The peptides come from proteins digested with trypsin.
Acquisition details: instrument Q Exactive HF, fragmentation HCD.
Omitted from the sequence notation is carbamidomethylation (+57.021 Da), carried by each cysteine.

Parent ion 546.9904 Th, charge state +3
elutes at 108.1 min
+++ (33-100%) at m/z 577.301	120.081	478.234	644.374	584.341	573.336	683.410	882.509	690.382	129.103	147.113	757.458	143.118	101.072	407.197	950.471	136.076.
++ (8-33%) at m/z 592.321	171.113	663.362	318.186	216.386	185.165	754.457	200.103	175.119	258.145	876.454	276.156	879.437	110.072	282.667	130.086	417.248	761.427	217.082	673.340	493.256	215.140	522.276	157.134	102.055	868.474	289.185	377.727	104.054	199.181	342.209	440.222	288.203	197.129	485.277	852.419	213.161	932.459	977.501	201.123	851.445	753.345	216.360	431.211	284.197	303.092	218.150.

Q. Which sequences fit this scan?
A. KGDALVVAQLAGVQAAK (firm)

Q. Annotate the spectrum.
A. 101.072 (imm. Q); 129.103 (y(1)-H2O); 130.086 (y(1)-NH3); 147.113 (y(1)); 201.123 (y(2)-NH3); 218.150 (y(2)); 284.197 (internal-ALV); 289.185 (y(3)); 342.209 (b(7)++); 377.727 (b(8)++); 417.248 (y(4)); 485.277 (b(5)); 573.336 (y(6)); 584.341 (b(6)); 644.374 (y(7)); 683.410 (b(7)); 757.458 (y(8)); 882.509 (b(9))

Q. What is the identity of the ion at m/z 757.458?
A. You are looking at y(8) at m/z 757.458, which corresponds to the last 8 residues (LAGVQAAK), charge 1+.